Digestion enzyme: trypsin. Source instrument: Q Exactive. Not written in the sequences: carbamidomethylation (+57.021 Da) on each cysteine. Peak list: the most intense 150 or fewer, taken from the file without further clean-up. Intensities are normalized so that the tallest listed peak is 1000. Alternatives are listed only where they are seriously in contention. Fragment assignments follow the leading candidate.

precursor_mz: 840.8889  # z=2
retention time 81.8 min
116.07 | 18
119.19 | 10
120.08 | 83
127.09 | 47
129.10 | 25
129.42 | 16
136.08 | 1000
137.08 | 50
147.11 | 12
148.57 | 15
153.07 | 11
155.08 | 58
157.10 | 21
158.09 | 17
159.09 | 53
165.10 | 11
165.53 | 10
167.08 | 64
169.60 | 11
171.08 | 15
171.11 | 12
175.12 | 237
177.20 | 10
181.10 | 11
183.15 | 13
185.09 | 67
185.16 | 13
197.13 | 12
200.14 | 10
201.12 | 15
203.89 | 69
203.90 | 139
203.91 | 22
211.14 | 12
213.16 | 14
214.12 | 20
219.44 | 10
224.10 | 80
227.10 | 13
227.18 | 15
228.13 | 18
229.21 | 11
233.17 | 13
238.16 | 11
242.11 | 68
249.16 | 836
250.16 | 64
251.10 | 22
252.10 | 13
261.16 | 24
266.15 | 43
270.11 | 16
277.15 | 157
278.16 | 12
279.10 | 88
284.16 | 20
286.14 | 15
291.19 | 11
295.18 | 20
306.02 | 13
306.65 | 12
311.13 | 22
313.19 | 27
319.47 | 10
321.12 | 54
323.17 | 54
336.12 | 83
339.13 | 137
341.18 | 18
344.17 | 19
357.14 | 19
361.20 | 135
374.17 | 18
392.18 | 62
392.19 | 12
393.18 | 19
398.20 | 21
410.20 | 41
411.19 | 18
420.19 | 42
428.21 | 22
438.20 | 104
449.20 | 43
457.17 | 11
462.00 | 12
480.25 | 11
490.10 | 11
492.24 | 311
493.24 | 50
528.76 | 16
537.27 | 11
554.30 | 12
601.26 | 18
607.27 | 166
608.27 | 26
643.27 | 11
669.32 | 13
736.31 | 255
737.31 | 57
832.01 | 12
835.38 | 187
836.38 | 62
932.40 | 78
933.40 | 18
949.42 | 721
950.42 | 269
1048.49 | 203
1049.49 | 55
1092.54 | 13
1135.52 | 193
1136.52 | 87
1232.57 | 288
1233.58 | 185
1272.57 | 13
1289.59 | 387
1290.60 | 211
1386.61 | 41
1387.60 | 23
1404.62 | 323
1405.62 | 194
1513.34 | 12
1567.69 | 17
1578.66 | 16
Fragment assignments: 175.12 y(1); 361.20 y(2); 492.24 y(3); 607.27 y(4); 736.31 y(5); 835.38 y(6); 949.42 y(7); 1048.49 y(8); 1232.57 y(10); 1289.59 y(11); 1404.62 y(12); 1567.69 y(13); 277.15 b(2); 392.18 b(3); 449.20 b(4); 158.09 y(1)-NH3; 344.17 y(2)-NH3; 932.40 y(7)-NH3; 1272.57 y(11)-NH3; 1386.61 y(12)-H2O; 1387.60 y(12)-NH3; 374.17 b(3)-H2O; 249.16 a(2); 157.10 P(ox)A-CO internal; 171.08 GP(ox) internal; 171.11 AV internal; 185.09 P(ox)A internal; 214.12 VN internal; 242.11 GP(ox)A internal; 251.10 YD-CO internal; 279.10 YD internal; 284.16 P(ox)AV internal; 313.19 VNV internal; 336.12 YDG internal; 341.18 GP(ox)AV internal; 357.14 DGP(ox)A internal; 398.20 P(ox)AVN internal; 136.08 immonium Y; 159.09 immonium W; 137.08 immonium Y M+1; 250.16 a(2) M+1; 278.16 b(2) M+1; 493.24 y(3) M+1; 608.27 y(4) M+1; 737.31 y(5) M+1; 836.38 y(6) M+1; 933.40 y(7)-NH3 M+1; 950.42 y(7) M+1; 1049.49 y(8) M+1; 1233.58 y(10) M+1; 1290.60 y(11) M+1; 1405.62 y(12) M+1
Candidates, best first:
1. LYDGP(ox)AVNVEDMWR, 99%
Monoisotopic mass: 1679.7614 Da
Precursor mass error: +1.1 ppm
Share of listed intensity explained: 78%
Source protein: ribulose-bisphosphate carboxylase (rbcL, A0A1Q9DR79)
Measured neutral mass: 1679.763 Da
Order not shown by the fragments: P5-A6